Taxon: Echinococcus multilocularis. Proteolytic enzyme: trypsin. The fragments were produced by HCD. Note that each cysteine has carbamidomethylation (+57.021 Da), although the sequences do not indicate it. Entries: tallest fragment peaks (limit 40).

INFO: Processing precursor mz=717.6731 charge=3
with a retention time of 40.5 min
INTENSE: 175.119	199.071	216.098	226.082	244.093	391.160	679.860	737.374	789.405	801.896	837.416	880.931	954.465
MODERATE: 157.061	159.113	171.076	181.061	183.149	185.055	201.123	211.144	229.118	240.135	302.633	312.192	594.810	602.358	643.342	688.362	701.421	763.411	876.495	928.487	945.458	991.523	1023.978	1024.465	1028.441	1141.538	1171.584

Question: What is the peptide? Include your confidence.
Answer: NEFSAEDAVGWRPSWLMR
P(correct): 99%

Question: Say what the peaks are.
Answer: 175.12 (y(1)); 789.41 (y(6)); 594.81 (y(9)²⁺); 679.86 (y(11)²⁺); 737.37 (y(12)²⁺); 801.90 (y(13)²⁺); 837.42 (y(14)²⁺); 880.93 (y(15)²⁺); 954.47 (y(16)²⁺); 244.09 (b(2)); 391.16 (b(3)); 928.49 (y(7)-NH3); 1171.58 (y(9)-NH3); 945.46 (y(16)-H2O²⁺); 226.08 (b(2)-H2O); 216.10 (a(2))

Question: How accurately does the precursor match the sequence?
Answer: Error in ppm: -1.3 (calculated m/z 717.6741).

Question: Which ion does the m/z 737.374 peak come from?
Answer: The ion y(12)²⁺ accounts for m/z 737.374: the last 12 residues (DAVGWRPSWLMR), charge 2+.

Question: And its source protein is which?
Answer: GCS light chain (EmuJ_000887650, A0A068YG87), residues 236 to 253.

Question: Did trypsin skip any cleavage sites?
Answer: No missed sites.